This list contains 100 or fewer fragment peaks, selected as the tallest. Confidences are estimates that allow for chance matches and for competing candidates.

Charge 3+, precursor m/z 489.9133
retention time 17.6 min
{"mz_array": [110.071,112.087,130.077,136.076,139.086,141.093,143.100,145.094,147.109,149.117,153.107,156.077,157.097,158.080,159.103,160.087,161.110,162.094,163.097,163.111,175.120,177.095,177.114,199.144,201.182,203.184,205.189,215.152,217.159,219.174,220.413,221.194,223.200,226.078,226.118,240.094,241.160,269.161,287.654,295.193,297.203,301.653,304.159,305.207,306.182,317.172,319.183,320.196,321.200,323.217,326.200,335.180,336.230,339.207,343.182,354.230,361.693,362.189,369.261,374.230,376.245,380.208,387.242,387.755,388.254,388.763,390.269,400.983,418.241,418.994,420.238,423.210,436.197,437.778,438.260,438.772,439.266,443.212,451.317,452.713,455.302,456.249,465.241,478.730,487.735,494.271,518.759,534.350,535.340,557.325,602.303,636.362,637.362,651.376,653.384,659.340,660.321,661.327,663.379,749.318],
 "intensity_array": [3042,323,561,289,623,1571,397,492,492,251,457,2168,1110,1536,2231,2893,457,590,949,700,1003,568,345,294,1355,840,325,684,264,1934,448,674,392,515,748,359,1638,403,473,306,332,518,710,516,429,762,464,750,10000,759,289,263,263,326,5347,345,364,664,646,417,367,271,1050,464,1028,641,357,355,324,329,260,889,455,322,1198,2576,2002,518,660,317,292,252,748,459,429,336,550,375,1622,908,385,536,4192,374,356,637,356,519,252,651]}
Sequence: unknown
Observed mass: 1466.718 Da

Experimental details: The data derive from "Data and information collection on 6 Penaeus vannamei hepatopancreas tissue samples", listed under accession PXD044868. Origin (species): Penaeus vannamei. Experimental condition: material: hepatopancreas; treatment: white spot syndrome virus infection; time: 12 h post infection. The protease used was trypsin. What were the spectra measured on? Q Exactive HF.